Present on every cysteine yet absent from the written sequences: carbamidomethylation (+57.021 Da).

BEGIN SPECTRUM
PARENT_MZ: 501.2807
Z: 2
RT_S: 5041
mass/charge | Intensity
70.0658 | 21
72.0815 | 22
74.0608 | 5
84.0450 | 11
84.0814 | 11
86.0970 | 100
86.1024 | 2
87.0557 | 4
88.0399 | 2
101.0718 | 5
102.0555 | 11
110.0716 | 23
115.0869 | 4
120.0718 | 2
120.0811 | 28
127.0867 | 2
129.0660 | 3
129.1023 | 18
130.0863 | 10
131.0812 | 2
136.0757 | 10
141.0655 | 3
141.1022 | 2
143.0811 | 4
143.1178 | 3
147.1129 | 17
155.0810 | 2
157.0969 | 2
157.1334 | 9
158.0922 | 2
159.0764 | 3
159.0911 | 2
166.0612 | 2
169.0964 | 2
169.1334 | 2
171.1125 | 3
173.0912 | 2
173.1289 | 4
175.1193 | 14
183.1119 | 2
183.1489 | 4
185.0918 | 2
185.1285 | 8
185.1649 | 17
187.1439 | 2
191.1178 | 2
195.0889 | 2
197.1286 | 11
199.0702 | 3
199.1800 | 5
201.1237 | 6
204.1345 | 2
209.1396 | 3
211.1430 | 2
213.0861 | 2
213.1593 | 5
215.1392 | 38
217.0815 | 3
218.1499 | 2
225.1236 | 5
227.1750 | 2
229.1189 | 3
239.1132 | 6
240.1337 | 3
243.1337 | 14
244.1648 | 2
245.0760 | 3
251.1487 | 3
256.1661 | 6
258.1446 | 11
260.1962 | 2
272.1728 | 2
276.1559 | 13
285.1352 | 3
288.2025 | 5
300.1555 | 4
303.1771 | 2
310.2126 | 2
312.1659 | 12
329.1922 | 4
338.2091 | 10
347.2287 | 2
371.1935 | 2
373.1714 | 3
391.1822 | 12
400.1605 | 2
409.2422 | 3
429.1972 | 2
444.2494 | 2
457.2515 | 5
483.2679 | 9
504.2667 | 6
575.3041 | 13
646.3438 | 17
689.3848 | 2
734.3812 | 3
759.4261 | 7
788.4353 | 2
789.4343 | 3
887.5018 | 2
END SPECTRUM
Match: ELLAAIDEK (99%)
Explained intensity: 56% | Cleavages seen: 7 of 8 | Measured neutral mass: 1000.547 Da | Order not shown by the fragments: E1-L2
Explained peaks: 84.05 Imm-E-H2O | 84.08 Imm-K-NH3 | 86.10 Imm-L/I | 88.04 Imm-D | 102.06 a(1) | 115.09 int. AA-CO | 129.10 y(1)-H2O | 130.09 y(1)-NH3 | 143.08 int. AA | 147.11 y(1) | 157.13 int. LA-CO | 185.13 int. LA | 199.18 int. LL-CO | 201.12 int. ID-CO | 215.14 a(2) | 217.08 int. DE-CO | 225.12 b(2)-H2O | 227.18 int. LL | 229.12 int. ID | 243.13 b(2) | 245.08 int. DE | 256.17 int. LAA | 258.14 y(2)-H2O | 276.16 y(2) | 300.16 int. AID | 338.21 b(3)-H2O | 371.19 int. AAID | 373.17 y(3)-H2O | 391.18 y(3) | 409.24 b(4)-H2O | 429.20 int. AIDE | 504.27 y(4) | 575.30 y(5) | 646.34 y(6) | 759.43 y(7)

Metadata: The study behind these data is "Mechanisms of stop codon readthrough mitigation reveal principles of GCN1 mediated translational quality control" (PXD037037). Organisms in this study: Caenorhabditis elegans and Homo sapiens. Digestion of the proteins employed trypsin. Acquisition details: instrument Q Exactive HF, fragmentation HCD.